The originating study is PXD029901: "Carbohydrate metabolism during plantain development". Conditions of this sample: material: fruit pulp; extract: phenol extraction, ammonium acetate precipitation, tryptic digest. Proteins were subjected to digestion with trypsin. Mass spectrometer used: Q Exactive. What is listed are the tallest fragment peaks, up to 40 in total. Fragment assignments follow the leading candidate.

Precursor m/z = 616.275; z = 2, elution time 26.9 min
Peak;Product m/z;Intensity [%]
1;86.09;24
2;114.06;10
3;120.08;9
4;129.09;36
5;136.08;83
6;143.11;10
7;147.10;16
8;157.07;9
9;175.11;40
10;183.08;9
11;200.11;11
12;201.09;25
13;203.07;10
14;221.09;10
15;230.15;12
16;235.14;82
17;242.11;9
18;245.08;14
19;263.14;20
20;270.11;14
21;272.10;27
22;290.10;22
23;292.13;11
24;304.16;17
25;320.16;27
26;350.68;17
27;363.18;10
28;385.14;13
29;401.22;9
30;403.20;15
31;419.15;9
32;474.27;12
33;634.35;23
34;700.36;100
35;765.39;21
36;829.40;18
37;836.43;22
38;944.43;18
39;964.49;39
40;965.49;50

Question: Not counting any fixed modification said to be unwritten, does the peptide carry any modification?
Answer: Yes, as follows: acetylation on the N-terminus.

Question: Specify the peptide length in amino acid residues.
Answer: Length: 11 residues.

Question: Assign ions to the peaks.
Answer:
114.06 b1
270.11 b3-H2O
290.10 int SSD
304.16 y2
350.68 y6++
385.14 b4-H2O
474.27 y4
700.36 y6
829.40 y7
944.43 y8

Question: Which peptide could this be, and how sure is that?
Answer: (ac)-ASSDEPEAVER
Estimated confidence: 99%
Runners-up: n/a

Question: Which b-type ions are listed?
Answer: b1.